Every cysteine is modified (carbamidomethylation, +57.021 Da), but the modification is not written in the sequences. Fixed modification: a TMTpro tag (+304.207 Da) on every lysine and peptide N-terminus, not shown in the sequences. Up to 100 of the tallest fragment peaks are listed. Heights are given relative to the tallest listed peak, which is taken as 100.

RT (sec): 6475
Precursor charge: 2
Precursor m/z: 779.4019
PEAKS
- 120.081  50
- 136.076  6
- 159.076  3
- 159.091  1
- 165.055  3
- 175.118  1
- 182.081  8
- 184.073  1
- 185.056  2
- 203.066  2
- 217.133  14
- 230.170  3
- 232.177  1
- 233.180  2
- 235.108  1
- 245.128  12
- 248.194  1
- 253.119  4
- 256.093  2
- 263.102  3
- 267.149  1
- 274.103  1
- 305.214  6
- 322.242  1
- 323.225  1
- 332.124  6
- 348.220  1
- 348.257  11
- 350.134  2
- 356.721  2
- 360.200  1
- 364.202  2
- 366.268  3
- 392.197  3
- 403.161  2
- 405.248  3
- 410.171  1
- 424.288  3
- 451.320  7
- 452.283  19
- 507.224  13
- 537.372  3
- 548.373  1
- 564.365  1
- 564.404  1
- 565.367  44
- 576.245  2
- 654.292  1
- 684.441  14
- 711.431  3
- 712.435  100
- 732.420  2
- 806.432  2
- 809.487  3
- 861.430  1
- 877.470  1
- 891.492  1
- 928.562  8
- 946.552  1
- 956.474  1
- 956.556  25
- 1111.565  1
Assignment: FLFPFFDSAY
Confidence: 0.99
Competing matches: none found
Modifications: only the fixed ones
Molecular formula: C74[13C]7H105N11[15N]2O18
Theoretical neutral mass: 1556.7876 Da
Precursor mass error: +1.1 ppm
Matched intensity: 84%
Backbone bonds with an ion: 7 of 9
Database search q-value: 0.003
Taxon: Rattus norvegicus
Observed mass: 1556.789 Da
Order not fixed by the main ion series: F6-S8
Marked peaks: [(712.435, "b3+"), (120.081, "imm F"), (565.367, "b2+"), (956.556, "b5+"), (452.283, "b1+"), (217.133, "internal FP-CO"), (684.441, "a3+"), (507.224, "internal PFFD"), (245.128, "internal FP"), (182.081, "y1+"), (928.562, "a5+"), (332.124, "internal FDS-H2O"), (136.076, "imm Y"), (305.214, "cleaved tag"), (253.119, "y2+"), (424.288, "a1+"), (537.372, "a2+"), (263.102, "internal FD"), (392.197, "internal FPF"), (159.076, "internal SA"), (809.487, "b4+"), (350.134, "internal FDS"), (203.066, "internal DS"), (185.056, "internal DS-H2O"), (256.093, "internal DSA-H2O"), (410.171, "internal FFD"), (274.103, "internal DSA"), (235.108, "y2-H2O+")]

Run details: Organism of origin: Rattus norvegicus. The sample was digested using trypsin. The instrument in this experiment was Q Exactive HF.